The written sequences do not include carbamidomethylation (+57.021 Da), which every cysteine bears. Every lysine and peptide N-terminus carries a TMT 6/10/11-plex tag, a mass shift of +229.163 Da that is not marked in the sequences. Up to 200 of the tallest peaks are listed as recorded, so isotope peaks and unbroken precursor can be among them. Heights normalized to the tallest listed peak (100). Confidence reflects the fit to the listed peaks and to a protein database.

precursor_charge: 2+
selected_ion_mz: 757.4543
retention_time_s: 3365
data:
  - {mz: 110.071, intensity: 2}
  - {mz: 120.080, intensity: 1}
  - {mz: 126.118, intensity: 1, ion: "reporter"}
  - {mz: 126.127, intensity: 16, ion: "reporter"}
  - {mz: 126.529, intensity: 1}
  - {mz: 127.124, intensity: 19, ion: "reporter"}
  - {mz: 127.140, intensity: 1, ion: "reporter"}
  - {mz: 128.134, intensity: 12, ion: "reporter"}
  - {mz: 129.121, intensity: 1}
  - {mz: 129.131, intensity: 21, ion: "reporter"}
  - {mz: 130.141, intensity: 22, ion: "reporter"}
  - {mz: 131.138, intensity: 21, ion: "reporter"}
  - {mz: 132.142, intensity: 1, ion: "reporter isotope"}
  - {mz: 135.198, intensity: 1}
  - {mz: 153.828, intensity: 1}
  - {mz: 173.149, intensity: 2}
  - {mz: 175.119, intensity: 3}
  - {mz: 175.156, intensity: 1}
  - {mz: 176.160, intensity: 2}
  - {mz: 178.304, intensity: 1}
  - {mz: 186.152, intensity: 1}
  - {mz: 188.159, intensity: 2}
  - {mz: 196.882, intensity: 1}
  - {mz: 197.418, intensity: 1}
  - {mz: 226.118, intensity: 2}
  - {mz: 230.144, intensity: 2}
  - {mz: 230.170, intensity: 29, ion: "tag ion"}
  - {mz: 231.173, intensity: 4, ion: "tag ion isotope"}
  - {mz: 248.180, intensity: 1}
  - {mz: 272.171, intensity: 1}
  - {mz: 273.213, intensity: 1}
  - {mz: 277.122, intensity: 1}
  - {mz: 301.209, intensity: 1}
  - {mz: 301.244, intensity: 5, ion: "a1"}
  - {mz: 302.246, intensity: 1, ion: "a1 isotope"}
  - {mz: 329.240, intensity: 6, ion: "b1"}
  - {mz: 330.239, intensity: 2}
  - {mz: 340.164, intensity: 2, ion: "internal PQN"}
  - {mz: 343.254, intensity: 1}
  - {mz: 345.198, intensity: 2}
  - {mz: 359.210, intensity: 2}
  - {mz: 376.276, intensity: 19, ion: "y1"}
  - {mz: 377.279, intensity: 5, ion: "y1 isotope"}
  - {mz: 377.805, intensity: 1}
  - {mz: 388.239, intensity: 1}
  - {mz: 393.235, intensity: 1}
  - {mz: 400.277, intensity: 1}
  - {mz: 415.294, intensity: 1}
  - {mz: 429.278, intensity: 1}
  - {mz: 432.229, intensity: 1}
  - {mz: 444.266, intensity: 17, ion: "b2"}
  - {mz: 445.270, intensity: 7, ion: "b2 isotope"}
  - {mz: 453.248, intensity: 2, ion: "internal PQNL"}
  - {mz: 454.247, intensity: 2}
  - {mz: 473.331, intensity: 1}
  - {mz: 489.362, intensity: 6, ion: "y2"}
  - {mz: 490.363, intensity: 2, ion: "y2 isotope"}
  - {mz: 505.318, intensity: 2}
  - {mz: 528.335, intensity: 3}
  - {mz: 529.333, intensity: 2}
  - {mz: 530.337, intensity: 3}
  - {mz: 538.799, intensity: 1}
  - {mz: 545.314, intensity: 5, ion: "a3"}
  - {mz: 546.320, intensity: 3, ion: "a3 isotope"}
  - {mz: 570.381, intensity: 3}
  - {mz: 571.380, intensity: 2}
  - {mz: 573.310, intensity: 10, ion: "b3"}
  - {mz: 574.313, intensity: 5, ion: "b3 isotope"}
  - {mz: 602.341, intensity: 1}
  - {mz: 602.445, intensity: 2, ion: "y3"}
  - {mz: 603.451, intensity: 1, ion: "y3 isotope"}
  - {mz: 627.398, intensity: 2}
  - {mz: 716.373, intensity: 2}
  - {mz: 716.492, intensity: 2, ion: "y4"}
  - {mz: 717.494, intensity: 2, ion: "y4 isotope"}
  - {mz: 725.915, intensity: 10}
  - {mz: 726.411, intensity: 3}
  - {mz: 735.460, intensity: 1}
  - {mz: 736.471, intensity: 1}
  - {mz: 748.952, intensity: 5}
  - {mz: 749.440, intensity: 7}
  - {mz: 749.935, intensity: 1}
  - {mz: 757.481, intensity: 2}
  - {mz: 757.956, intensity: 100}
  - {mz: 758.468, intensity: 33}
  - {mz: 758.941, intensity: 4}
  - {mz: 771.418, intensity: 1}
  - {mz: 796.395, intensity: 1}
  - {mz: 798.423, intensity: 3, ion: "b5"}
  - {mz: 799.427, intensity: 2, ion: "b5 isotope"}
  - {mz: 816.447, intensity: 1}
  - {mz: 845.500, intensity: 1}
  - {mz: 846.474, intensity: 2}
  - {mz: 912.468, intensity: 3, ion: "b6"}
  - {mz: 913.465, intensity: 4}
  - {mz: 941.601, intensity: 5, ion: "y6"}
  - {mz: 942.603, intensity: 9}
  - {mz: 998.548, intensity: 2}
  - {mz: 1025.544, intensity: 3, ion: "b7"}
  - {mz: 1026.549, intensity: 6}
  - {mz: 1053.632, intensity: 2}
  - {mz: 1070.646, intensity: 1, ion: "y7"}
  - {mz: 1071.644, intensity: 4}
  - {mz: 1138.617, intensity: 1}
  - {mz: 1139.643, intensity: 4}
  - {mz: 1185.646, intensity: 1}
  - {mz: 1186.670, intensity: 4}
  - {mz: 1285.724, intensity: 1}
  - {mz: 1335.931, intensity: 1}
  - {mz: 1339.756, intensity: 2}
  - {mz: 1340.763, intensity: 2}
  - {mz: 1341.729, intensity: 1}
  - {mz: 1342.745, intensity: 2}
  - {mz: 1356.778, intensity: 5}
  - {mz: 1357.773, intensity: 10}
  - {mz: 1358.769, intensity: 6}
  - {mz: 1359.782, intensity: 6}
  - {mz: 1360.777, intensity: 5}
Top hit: VDEPQNLIK, 0.99
Modified residues: only the fixed ones | Formula: C62[13C]8H118N14[15N]2O20 | Intensity explained: 46% | Bonds covered: 7 of 8 | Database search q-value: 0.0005 | From protein: Albumin (ALB, P02769) | Position in protein: 404-412 | Organism: Bos taurus | Measured neutral mass: 1512.894 Da | Termini: one end was not made by the enzyme | Order not shown by the fragments: P4-Q5

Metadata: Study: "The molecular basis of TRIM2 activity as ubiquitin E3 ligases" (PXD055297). Species listed for the study: Homo sapiens and Mus musculus. Sample details: method: TMT isobaric labelling, high pH reversed-phase fractionation, nanoLC-MS/MS DDA; fraction: fraction 10. Enzyme: trypsin. Fragmentation was done with HCD.